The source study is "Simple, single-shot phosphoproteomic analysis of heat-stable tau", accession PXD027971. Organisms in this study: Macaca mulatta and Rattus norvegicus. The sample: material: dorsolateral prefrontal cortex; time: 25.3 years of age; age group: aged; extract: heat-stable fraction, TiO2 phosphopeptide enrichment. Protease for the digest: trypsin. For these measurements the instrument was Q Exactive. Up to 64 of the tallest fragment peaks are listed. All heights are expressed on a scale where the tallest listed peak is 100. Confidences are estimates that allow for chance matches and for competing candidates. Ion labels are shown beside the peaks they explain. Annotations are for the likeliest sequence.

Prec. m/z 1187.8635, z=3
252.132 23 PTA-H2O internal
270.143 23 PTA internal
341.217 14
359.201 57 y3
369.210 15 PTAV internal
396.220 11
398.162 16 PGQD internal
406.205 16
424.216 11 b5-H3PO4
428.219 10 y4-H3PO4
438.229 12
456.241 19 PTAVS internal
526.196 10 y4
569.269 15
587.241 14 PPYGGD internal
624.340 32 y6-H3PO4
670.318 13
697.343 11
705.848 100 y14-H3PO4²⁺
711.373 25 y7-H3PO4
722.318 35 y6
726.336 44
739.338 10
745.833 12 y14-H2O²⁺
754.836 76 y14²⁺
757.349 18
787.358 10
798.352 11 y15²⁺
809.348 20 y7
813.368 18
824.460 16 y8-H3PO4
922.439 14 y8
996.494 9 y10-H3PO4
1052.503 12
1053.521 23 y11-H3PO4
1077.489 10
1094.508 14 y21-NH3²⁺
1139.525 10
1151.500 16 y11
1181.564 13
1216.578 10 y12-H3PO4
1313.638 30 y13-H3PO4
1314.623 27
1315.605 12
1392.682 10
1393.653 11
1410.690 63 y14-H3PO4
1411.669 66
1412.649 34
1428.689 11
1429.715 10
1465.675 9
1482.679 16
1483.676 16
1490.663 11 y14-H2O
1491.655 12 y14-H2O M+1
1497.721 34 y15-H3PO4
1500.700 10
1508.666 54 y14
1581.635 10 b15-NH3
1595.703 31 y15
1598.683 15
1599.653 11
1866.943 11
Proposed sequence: SS[Phospho]PGLYTSPGQDSLQPTAVSPPYGGDISPVS[Phospho]PSR
Reliability: 30%
Not ruled out: SSPGLYTS[Phospho]PGQDSLQPTAVSPPYGGDISPVS[Phospho]PSR - 25%; S[Phospho]SPGLYTSPGQDSLQPTAVSPPYGGDISPVS[Phospho]PSR - 25%; SSPGLYT[Phospho]SPGQDSLQPTAVSPPYGGDISPVS[Phospho]PSR - 10%; none of these - 10%